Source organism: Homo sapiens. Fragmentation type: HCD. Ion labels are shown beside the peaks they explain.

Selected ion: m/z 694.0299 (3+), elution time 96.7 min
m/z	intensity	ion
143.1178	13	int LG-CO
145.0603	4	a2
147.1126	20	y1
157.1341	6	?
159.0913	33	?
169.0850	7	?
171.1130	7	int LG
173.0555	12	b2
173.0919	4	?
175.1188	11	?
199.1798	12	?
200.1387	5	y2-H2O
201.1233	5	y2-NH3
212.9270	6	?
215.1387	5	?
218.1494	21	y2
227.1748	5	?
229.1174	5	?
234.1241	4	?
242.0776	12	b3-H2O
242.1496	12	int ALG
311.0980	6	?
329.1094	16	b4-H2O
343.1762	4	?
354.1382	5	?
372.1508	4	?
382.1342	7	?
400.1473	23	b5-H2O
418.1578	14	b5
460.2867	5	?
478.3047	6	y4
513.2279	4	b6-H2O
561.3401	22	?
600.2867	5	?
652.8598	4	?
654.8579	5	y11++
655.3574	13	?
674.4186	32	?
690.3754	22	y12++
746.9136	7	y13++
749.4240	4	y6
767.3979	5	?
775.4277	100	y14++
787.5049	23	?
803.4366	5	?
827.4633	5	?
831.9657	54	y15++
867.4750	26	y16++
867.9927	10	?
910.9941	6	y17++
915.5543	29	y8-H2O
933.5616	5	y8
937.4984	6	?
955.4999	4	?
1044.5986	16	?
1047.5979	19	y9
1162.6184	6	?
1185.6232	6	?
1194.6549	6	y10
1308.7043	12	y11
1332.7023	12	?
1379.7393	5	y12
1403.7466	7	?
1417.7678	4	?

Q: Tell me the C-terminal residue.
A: Lysine (K)

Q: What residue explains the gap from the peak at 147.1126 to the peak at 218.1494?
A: It works out to 71.0368, which fits alanine (A) (residue mass 71.0371).

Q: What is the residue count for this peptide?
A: Residue count: 20.

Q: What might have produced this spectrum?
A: DGSSALGLANFNAIRDFIAK - 0.99

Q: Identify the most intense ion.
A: m/z 775.4277 = y14++; the last 14 residues (GLANFNAIRDFIAK), charge 2+.

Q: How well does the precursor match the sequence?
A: The computed m/z is 694.0322; the error is therefore -3.4 ppm.

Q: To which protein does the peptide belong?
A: Collagen alpha-3(VI) chain (COL6A3, P12111), residues 451 to 470.

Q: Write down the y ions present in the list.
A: y1, y2, y4, y6, y8, y9, y10, y11, y12, y13, y14, y15, y16 and y17.